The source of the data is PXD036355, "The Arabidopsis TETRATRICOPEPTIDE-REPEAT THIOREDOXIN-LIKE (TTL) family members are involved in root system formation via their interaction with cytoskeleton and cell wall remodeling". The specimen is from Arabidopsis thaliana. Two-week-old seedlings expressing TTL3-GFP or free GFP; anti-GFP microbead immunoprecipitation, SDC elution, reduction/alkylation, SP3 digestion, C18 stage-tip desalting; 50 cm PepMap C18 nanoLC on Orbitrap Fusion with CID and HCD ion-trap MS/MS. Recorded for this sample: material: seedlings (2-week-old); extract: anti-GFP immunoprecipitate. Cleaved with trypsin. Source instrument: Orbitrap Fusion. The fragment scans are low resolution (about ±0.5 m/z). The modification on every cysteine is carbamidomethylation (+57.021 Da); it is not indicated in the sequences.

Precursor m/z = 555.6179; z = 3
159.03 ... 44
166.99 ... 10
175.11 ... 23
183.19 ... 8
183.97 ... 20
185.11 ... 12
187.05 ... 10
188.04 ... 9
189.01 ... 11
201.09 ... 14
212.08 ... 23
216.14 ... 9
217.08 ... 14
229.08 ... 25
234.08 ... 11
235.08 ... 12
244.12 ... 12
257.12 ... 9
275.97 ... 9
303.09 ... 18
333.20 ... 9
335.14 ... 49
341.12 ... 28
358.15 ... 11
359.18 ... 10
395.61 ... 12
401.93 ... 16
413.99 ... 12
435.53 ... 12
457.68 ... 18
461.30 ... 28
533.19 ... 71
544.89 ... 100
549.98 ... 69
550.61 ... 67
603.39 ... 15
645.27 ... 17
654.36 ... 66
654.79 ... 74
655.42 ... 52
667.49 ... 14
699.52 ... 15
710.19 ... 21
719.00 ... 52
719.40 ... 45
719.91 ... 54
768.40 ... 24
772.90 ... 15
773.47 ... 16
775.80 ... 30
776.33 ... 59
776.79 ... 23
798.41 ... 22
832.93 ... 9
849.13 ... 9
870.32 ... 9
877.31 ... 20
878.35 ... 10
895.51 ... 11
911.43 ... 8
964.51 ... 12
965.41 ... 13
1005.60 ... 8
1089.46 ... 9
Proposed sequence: NNEFATWLKEEKR (prob. 0.99)
Formula: C74H113N21O23; Calculated mass: 1663.8318 Da; Mass error: +0.0 ppm; Intensity explained: 30%; Cleavages seen: 7 of 12; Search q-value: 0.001; Precursor neutral mass: 1663.832 Da; Stretches of unproven order: F4-A5, T6-W7, L8-E11
Peak annotations:
W immonium	159.03
y1	175.11
a2	201.09
b2-NH3	212.08
b2	229.08
y2	303.09
b3-NH3	341.12
b3	358.15
y6^2	401.93
precursor-H2O^3	549.98
y10^2	654.79
y11^2	719.00
y12^2	776.33
y8	1089.46